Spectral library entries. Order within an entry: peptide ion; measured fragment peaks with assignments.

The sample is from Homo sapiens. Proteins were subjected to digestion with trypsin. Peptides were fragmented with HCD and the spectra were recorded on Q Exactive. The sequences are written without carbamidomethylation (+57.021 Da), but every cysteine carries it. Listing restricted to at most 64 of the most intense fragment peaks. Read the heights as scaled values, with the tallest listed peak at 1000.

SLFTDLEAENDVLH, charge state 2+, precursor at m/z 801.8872
120.081, 1000 = imm F
129.102, 198
136.075, 148
156.076, 501 = y1
171.112, 112
171.148, 109
173.128, 947 = a2
176.106, 108
179.048, 182
183.112, 100 = b2-H2O
199.144, 186
201.123, 781 = b2
217.081, 111 = int. TD
219.149, 198
221.128, 141 = int. FT-CO
227.175, 130
229.118, 205 = int. DL
229.154, 99
231.115, 127
240.134, 256
245.076, 115
249.123, 184 = int. FT
258.143, 516
269.160, 336 = y2
284.195, 107
290.080, 152
303.169, 104
329.145, 102 = int. NDV
342.203, 175
343.235, 467
346.139, 225 = int. FTD-H2O
348.190, 161 = b3
364.149, 296 = int. FTD
368.227, 134 = y3
371.228, 438
399.226, 157
430.155, 128 = int. AEND
456.318, 115
468.245, 263
483.255, 114 = y4
484.316, 135
486.254, 282
490.743, 114
526.259, 124
571.344, 96
581.332, 196
597.297, 163 = y5
599.339, 278
712.434, 219
726.335, 194 = y6
797.378, 408 = y7
908.417, 101 = y8-H2O
926.417, 379 = y8
928.528, 173
1039.505, 192 = y9
1069.534, 215
1076.581, 96
1077.585, 98
1099.661, 202
1154.528, 231 = y10
1169.596, 121
1255.577, 223 = y11
1279.727, 219
1281.699, 109
Conf.: high

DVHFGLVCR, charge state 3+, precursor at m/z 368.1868
83.060, 59
84.081, 167
86.096, 684 = imm L/I
88.039, 54 = a1
92.662, 78
109.064, 50
110.071, 470 = imm H
112.087, 78 = imm R-NH3
116.070, 99
120.072, 66
120.080, 835 = imm F
123.080, 50
129.102, 174
130.065, 136
130.086, 130
132.080, 125
133.042, 82 = imm C(cam)
143.118, 59
147.112, 125
158.092, 130 = y1-NH3
159.091, 327
167.055, 51
170.060, 105
173.127, 77
175.118, 421 = y1
177.101, 121
181.083, 54
183.148, 64
187.107, 135 = a2
196.143, 69
203.059, 50
204.133, 112
219.148, 101
235.107, 225
237.133, 83 = int. VH
244.141, 80
244.164, 383
257.137, 84 = int. HF-CO
260.105, 48 = int. VC
274.185, 102
285.134, 123 = int. HF
318.121, 167 = y2-NH3
321.172, 98
322.183, 75
324.144, 84
334.149, 116 = b3-H2O
335.148, 1000 = y2
337.141, 54
342.155, 58 = int. HFG
344.681, 102
352.159, 371 = b3
370.147, 54
390.212, 74
434.216, 501 = y3
444.278, 81
469.214, 173
472.272, 50
492.292, 81
499.226, 58 = b4
528.252, 62 = a5
547.295, 148 = y4
556.247, 283 = b5
604.315, 103 = y5
635.380, 59
Conf.: high